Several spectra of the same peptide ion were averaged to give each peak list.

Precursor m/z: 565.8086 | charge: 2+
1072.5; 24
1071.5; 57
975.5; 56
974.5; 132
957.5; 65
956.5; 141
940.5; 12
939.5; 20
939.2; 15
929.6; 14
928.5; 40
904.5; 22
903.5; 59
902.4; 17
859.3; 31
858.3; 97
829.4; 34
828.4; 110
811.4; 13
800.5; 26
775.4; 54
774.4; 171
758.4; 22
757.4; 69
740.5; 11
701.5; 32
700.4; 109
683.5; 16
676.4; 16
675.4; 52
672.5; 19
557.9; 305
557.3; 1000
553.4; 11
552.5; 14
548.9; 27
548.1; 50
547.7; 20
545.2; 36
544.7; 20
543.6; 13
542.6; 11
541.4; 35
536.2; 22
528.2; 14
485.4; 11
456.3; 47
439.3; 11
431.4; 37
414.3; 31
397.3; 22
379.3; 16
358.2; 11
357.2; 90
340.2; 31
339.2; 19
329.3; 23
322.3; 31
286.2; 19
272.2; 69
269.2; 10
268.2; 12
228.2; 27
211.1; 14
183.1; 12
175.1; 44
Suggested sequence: RAEVLMGAQR
Conf.: firm
Elemental formula: C46H83N17O14S
Intensity explained: 65%
Cleavages seen: 7 of 9
Taxon: Rattus norvegicus
Fragment ions: 175.1 = y1, 228.2 = b2, 340.2 = b3-NH3, 357.2 = b3, 358.2 = b3 isotope, 414.3 = y4-NH3, 456.3 = b4, 541.4 = a5, 545.2 = y5-NH3, 557.3 = prec-H2O++, 675.4 = y6, 676.4 = y6 isotope, 700.4 = b6, 701.5 = b6 isotope, 774.4 = y7, 775.4 = y7 isotope, 800.5 = a8, 828.4 = b8, 829.4 = b8 isotope, 903.5 = y8, 904.5 = y8 isotope, 928.5 = a9, 939.5 = b9-NH3, 940.5 = b9-NH3 isotope, 956.5 = b9, 974.5 = y9, 975.5 = y9 isotope

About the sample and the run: The sample comes from Rattus norvegicus. Precursor fragmentation: CID. Fragment m/z values are accurate only to about 0.5.